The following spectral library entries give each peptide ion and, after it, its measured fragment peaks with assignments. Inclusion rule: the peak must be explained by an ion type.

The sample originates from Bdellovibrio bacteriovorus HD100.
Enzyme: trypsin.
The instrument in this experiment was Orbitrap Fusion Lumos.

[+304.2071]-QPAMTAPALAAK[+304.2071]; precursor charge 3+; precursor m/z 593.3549
169.097 38 [int PA], 240.133 6 [int APA], 282.181 18 [int PAL], 305.214 10 [tag ion]
353.217 10 [int APAL], 433.273 100 [b1], 451.319 58 [y1], 522.357 80 [y2]
573.367 5 [a3], 601.362 49 [b3], 706.478 23 [y4], 732.403 24 [b4]
777.514 10 [y5], 815.439 16 [b5-H2O], 833.450 22 [b5], 874.566 23 [y6]
886.476 9 [b6-H2O], 904.487 38 [b6], 1072.579 6 [b8]
Confidence: confident

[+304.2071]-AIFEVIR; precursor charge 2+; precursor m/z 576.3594
175.118 67 [y1], 271.176 13 [y2-NH3], 288.204 8 [y2], 305.214 26 [tag ion]
348.256 9 [a1], 376.185 12 [int FEV], 376.253 28 [b1], 387.270 38 [y3]
390.201 12 [int IFE], 489.335 42 [b2], 636.402 37 [b3], 646.352 9 [y5-NH3]
663.379 15 [y5], 737.452 7 [a4], 765.446 100 [b4], 776.463 16 [y6]
864.511 49 [b5]
Confidence: confident

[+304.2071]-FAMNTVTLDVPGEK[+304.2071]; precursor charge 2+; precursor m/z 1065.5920
305.215 11 [tag ion], 424.287 11 [a1], 451.320 22 [y1], 452.282 25 [b1]
495.326 3 [a2], 523.319 23 [b2], 580.362 5 [y2], 637.383 6 [y3]
654.362 16 [b3], 734.436 100 [y4], 740.407 3 [a4], 768.403 14 [b4]
833.505 22 [y5], 841.458 4 [a5], 851.444 6 [b5-H2O], 869.450 18 [b5]
948.530 8 [y6], 950.507 5 [b6-H2O], 951.503 5 [b6-H2O iso1], 968.517 19 [b6]
1061.619 5 [y7], 1069.566 9 [b7], 1162.660 7 [y8], 1165.633 3 [b8-NH3]
1261.736 2 [y9], 1262.739 2 [y9 iso1], 1280.661 6 [b9-NH3], 1297.677 22 [b9]
1298.680 32 [b9 iso1], 1379.714 3 [b10-NH3], 1396.740 10 [b10], 1397.744 16 [b10 iso1]
1679.865 3 [b13]
Confidence: confident

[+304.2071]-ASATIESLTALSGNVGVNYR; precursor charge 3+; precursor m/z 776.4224
305.215 16 [tag ion], 534.320 22 [b3], 608.315 49 [y5], 617.357 43 [b4-H2O]
635.370 93 [b4], 707.374 15 [y6], 730.447 16 [b5-H2O], 748.451 55 [b5]
821.425 15 [y7], 877.497 87 [b6], 878.440 75 [y8], 946.519 39 [b7-H2O]
964.525 30 [b7], 965.476 100 [y9], 1078.568 61 [y10], 1149.601 40 [y11]
1250.646 33 [y12]
Confidence: confident

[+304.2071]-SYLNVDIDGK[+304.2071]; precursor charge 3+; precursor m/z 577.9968
201.123 17 [int DI-CO], 214.118 7 [int NV], 215.102 4 [int VD], 228.134 7 [int LN]
229.118 5 [int DI], 305.214 9 [tag ion], 329.145 7 [int NVD], 392.246 25 [b1]
442.228 2 [int LNVD], 451.319 16 [y1], 508.341 79 [y2], 527.314 12 [a2]
537.299 9 [b2-H2O], 555.309 94 [b2], 605.356 9 [y3-H2O], 623.368 100 [y3]
640.397 10 [a3], 668.393 71 [b3], 718.440 2 [y4-H2O], 736.452 17 [y4]
754.440 8 [a4], 764.427 2 [b4-H2O], 782.435 96 [b4], 833.471 4 [y5-H2O]
851.478 16 [y5], 853.508 2 [a5], 881.503 8 [b5], 933.527 1 [y6-NH3]
950.544 1 [y6], 979.505 7 [b6-NH3], 996.530 47 [b6]
Confidence: confident